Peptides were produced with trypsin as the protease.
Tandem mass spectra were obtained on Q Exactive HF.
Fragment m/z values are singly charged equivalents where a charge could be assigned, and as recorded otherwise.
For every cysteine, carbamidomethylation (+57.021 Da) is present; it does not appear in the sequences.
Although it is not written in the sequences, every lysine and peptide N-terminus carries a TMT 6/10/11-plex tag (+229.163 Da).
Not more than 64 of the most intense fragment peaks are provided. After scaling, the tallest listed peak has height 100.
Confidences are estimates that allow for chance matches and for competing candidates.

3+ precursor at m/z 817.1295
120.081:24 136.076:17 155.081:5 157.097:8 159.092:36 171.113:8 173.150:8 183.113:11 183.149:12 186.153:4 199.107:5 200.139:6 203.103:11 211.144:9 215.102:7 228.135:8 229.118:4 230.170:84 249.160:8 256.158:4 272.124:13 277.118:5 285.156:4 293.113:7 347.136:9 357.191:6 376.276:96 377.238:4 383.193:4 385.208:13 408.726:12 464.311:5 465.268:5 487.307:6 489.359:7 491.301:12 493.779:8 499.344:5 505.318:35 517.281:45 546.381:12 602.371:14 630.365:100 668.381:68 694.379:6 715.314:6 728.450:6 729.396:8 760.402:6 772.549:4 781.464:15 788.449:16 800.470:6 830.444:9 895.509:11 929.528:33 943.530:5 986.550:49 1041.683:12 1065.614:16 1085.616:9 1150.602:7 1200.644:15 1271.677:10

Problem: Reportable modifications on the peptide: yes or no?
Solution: No, none to report.

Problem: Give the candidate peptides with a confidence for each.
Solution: GTELWLGVDALGLNIYEK
ID confidence: firm
Close rivals: n/a

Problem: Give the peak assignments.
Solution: 136.076 [imm(Y)], 157.097 [internal-GV], 159.092 [imm(W)], 171.113 [internal-LG], 200.139 [internal-LN-CO], 215.102 [internal-VD], 228.135 [internal-LN], 230.170 [tag ion], 272.124 [internal-GVD], 285.156 [internal-GLN], 293.113 [internal-YE], 357.191 [internal-WLG], 376.276 [y1], 385.208 [internal-LGVD], 487.307 [y2-H2O], 505.318 [y2], 517.281 [b3], 602.371 [a4], 630.365 [b4], 668.381 [y3], 781.464 [y4], 895.509 [y5], 929.528 [b6], 986.550 [b7], 1065.614 [y7], 1085.616 [b8], 1200.644 [b9], 1271.677 [b10]

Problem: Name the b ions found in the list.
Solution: b3, b4, b6, b7, b8, b9 and b10.

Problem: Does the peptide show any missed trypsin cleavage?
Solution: No missed sites.

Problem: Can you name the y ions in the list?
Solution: y1, y2, y3, y4, y5 and y7.